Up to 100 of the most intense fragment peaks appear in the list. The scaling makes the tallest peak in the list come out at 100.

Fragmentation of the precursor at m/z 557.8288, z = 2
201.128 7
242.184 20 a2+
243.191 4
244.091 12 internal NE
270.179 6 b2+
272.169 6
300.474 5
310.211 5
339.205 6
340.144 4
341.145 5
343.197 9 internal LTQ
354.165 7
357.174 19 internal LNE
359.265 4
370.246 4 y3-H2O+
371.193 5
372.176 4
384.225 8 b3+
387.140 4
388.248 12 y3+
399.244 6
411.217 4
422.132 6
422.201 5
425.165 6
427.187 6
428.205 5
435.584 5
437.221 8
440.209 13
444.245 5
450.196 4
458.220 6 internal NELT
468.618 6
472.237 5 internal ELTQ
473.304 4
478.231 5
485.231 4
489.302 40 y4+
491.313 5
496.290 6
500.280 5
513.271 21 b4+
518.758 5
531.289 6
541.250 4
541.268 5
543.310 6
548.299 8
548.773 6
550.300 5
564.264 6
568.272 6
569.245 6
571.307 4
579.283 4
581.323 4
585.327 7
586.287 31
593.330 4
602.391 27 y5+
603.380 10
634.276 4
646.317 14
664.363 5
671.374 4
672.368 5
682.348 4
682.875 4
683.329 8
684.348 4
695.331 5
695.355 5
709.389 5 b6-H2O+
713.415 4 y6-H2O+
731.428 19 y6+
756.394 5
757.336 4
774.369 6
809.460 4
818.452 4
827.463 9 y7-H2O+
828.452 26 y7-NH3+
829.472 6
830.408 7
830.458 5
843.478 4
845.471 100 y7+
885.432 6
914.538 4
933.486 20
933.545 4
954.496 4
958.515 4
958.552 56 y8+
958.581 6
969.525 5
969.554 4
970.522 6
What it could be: {"[Carbamidomethyl]-VLNELTQLK": 0.85}
Theoretical neutral mass: 1113.6394 Da
Matched intensity: 46%
Bond coverage: 6 of 8
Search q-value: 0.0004
Protein's organism: Homo sapiens
Measured neutral mass: 1113.643 Da
Residues the ladder does not order: Q7-K9

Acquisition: The sample was taken from Homo sapiens. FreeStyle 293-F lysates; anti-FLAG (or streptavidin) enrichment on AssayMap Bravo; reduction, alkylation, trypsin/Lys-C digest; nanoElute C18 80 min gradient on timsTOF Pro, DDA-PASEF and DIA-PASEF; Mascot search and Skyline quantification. Sample details: strain: FreeStyle 293-F; material: cells; treatment: glucagon (1-29); dose: 1 µM; time: 10 min. The protease here was trypsin.